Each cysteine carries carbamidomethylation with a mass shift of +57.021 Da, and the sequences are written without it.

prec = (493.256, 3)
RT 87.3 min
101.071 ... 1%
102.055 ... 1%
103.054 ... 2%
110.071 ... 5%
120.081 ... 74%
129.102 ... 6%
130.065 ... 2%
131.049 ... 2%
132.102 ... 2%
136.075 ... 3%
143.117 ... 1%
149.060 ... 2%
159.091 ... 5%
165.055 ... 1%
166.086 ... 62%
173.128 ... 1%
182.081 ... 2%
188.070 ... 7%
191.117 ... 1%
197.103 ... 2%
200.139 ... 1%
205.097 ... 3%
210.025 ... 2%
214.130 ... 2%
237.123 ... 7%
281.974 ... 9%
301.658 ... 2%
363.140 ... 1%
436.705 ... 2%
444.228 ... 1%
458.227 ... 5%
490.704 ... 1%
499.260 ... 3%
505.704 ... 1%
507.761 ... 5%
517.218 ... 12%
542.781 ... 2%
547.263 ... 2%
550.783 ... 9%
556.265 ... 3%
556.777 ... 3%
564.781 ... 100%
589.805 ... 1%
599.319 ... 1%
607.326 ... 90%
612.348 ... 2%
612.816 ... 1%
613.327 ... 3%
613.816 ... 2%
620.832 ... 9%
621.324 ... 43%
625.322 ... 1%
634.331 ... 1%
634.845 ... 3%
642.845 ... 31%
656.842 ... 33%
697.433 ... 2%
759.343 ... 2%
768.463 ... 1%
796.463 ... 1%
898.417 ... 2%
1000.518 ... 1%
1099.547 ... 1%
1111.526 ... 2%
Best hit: GRGMDIERVNIAF 99%
Modified residues: none; Theoretical neutral mass: 1476.7507 Da; Share of listed intensity explained: 60%; Bonds covered: 8 of 12; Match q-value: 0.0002; Protein's organism: Homo sapiens; Observed mass: 1476.746 Da
Fragment matches: {"E immonium": 102.055, "F immonium": 120.081, "y1": 166.086, "b2-NH3": 197.103, "b2": 214.130, "y2": 237.123, "b8^2": 458.227, "internal ERVN": 499.260, "b9^2": 507.761, "b5": 517.218, "b10-NH3^2": 556.265, "b10^2": 564.781, "b11-NH3^2": 612.816, "b11^2": 621.324, "b12^2": 656.842, "b7": 759.343, "b8-NH3": 898.417, "b10-NH3": 1111.526}

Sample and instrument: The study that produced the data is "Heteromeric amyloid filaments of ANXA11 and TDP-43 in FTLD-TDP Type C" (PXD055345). Organism of origin: Homo sapiens. The digestion used chymotrypsin. The instrument in this experiment was Q Exactive Plus; ions were fragmented by HCD.